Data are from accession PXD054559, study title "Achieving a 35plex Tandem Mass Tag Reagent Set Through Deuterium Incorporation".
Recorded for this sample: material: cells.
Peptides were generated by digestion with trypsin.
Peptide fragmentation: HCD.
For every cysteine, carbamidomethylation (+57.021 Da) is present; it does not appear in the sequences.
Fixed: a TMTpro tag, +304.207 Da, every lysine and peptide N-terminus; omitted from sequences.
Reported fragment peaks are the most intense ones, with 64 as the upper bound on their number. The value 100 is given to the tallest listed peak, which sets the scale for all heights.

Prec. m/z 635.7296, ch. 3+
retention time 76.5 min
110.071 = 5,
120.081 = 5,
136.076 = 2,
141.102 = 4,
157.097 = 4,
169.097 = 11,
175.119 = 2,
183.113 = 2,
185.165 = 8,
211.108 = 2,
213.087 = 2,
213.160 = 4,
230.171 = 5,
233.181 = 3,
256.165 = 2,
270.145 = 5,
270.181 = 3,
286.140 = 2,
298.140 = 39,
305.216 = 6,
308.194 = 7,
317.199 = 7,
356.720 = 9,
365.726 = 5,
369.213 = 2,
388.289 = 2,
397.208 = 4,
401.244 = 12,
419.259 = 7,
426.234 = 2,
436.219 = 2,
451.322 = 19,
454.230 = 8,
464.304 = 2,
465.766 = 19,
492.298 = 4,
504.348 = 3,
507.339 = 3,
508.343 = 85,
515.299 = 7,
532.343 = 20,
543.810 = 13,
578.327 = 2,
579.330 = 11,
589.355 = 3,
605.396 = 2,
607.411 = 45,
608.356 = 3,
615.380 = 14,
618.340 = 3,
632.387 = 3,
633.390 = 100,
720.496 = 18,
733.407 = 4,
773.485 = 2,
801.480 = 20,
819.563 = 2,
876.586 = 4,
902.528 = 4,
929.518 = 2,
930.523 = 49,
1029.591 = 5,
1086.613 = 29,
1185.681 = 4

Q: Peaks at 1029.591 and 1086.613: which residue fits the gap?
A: The observed gap, 57.022, agrees with the residue mass of glycine (G), 57.021.

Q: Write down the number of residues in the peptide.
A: It has 13 residues.

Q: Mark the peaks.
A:
ion	m/z
y1	451.322
y2	508.343
y3	607.411
y4	720.496
y5	819.563
y6	876.586
b1	419.259
b2	532.343
b3	633.390
b5	801.480
b6	930.523
b7	1029.591
b8	1086.613
b9	1185.681
b3-18	615.380
a2	504.348
a3	605.396
a5	773.485
a6	902.528
internal-PA-28	141.102
internal-VG	157.097
internal-PA	169.097
internal-VL-28	185.165
internal-VL	213.160
internal-VGV	256.165
internal-TPA	270.145
internal-GVL	270.181
internal-EVG	286.140
internal-PAE	298.140
internal-PAEV	397.208
internal-PAEVG	454.230
whole tag	305.216

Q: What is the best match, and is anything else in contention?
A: NITPAEVGVLVGK (firm, 99%)

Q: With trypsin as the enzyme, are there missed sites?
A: Missed sites: 0.

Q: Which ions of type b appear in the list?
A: b1, b2, b3, b5, b6, b7, b8 and b9.